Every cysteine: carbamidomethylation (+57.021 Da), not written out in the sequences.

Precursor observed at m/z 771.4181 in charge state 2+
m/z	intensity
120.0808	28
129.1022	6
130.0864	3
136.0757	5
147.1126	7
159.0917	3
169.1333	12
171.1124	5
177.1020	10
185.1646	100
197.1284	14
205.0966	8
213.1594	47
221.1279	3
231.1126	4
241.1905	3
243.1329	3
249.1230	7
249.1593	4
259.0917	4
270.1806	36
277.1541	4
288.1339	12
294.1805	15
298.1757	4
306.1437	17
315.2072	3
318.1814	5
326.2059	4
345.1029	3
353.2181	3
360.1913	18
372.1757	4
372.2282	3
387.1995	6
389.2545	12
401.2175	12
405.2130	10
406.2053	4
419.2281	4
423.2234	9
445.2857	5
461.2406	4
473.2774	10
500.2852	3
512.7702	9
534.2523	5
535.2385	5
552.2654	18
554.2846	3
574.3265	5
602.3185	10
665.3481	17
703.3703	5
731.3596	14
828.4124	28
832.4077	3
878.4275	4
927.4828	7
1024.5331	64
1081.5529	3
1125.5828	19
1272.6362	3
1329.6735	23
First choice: VLGFTPVYLEEFK, 99%
Formula: C76H112N14O20; Mass error: +2.5 ppm; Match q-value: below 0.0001; Observed mass: 1540.822 Da; Order taken from the database: V1-L2
What each peak is:
120.0808	28	imm. F
129.1022	6	y1-H2O
130.0864	3	y1-NH3
136.0757	5	imm. Y
147.1126	7	y1
159.0917	3	n/a
169.1333	12	internal PV-CO
171.1124	5	internal LG
177.1020	10	internal GF-CO
185.1646	100	a2
197.1284	14	internal PV
205.0966	8	internal GF
213.1594	47	b2
221.1279	3	internal FT-CO
231.1126	4	internal FT-H2O
241.1905	3	n/a
243.1329	3	internal LE
249.1230	7	internal FT
249.1593	4	n/a
259.0917	4	internal EE
270.1806	36	b3
277.1541	4	y2-NH3
288.1339	12	internal GFT-H2O
294.1805	15	y2
298.1757	4	internal TPV
306.1437	17	internal GFT
315.2072	3	n/a
318.1814	5	internal LGF
326.2059	4	n/a
345.1029	3	n/a
353.2181	3	n/a
360.1913	18	internal PVY
372.1757	4	internal LEE
372.2282	3	n/a
387.1995	6	n/a
389.2545	12	n/a
401.2175	12	n/a
405.2130	10	y3-H2O
406.2053	4	n/a
419.2281	4	internal LGFT
423.2234	9	y3
445.2857	5	n/a
461.2406	4	internal TPVY
473.2774	10	internal PVYL
500.2852	3	b5-H2O
512.7702	9	y8^2+
534.2523	5	y4-H2O
535.2385	5	y4-NH3
552.2654	18	y4
554.2846	3	y9-H2O^2+
574.3265	5	n/a
602.3185	10	internal PVYLE
665.3481	17	y5
703.3703	5	n/a
731.3596	14	internal PVYLEE
828.4124	28	y6
832.4077	3	n/a
878.4275	4	n/a
927.4828	7	y7
1024.5331	64	y8
1081.5529	3	n/a
1125.5828	19	y9
1272.6362	3	n/a
1329.6735	23	y11

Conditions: Proteins were cut into peptides with trypsin. Spectra were acquired by HCD fragmentation; the instrument was Q Exactive.